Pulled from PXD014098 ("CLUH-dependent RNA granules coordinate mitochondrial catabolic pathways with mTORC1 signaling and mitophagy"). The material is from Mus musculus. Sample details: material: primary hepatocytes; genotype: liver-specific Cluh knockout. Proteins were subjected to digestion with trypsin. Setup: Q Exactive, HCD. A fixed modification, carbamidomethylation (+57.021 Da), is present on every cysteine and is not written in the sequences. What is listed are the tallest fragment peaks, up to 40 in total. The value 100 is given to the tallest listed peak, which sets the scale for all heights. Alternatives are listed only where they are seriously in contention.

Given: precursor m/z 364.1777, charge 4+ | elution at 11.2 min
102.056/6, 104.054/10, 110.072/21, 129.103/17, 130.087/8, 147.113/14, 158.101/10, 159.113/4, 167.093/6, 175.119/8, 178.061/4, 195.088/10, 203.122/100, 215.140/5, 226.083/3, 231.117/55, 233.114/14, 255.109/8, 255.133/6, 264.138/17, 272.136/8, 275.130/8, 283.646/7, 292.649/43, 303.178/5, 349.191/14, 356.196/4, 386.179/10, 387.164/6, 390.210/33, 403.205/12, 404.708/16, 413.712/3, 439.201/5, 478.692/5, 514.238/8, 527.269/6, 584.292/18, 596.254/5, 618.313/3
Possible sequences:
#1 DRNQNELGHSQR | 0.99
Modifications: none
Elemental formula: C56H92N24O22
Precursor mass error: -0.1 ppm
Intensity explained: 46%
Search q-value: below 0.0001
From protein: Sideroflexin-2 (Sfxn2, Q925N2)
Position in protein: 208-219
Neutral mass: 1452.682 Da
Residues the ladder does not order: D1-R2
Assignments:
102.056/6 imm. E, 104.054/10 unknown, 110.072/21 imm. H, 129.103/17 unknown, 130.087/8 unknown, 147.113/14 unknown, 158.101/10 unknown, 159.113/4 unknown, 167.093/6 internal-GH-CO, 175.119/8 y1+, 178.061/4 unknown, 195.088/10 internal-GH, 203.122/100 unknown, 215.140/5 unknown, 226.083/3 unknown, 231.117/55 unknown, 233.114/14 unknown, 255.109/8 b2-NH3+, 255.133/6 y4-H2O++, 264.138/17 y4++, 272.136/8 b2+, 275.130/8 unknown, 283.646/7 y5-H2O++, 292.649/43 y5++, 303.178/5 y2+, 349.191/14 y6++, 356.196/4 unknown, 386.179/10 b3+, 387.164/6 unknown, 390.210/33 y3+, 403.205/12 unknown, 404.708/16 y7-H2O++, 413.712/3 y7++, 439.201/5 unknown, 478.692/5 unknown, 514.238/8 b4+, 527.269/6 y4+, 584.292/18 y5+, 596.254/5 unknown, 618.313/3 unknown